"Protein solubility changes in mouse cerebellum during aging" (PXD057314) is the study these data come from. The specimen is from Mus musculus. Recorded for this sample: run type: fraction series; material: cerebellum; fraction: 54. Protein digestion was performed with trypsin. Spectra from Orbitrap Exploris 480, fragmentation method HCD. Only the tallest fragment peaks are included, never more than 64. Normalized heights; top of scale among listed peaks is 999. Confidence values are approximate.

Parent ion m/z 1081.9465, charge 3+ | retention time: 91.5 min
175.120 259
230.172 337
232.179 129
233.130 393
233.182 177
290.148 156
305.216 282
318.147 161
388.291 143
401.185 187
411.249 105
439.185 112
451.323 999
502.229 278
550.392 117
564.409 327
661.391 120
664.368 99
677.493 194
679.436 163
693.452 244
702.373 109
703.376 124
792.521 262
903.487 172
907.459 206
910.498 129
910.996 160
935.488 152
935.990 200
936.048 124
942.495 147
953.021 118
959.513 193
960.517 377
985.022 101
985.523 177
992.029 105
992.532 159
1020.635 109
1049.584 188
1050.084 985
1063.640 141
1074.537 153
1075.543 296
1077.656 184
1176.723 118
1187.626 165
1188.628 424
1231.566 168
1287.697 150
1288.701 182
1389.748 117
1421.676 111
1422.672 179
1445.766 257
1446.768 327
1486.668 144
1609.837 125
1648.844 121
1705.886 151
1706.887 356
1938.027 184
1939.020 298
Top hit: (tmtpro)-EGEK(tmtpro)M(ox)QVNAEEVVVGDLVEIK(tmtpro) [high, 99%]
Calculated monoisotopic mass: 3242.7890 Da; Precursor mass error: +8.8 ppm; Intensity explained: 24%; Cleavages seen: 10 of 20; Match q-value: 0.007; Protein: Sodium/potassium-transporting ATPase subunit alpha-3 (Atp1a3, Q6PIC6); Species: Mus musculus; Neutral mass: 3242.818 Da
Peak identities:
451.323  y1 +K(tmtpro)
564.409  y2 +I
693.452  y3 +E
792.521  y4 +V
1020.635  y6 +DL
1077.656  y7 +G
1176.723  y8 +V
664.368  b6²⁺
935.488  b11²⁺
985.022  b12²⁺ +V
305.216  intact tag
935.990  b11²⁺ iso1
985.523  b12²⁺ iso1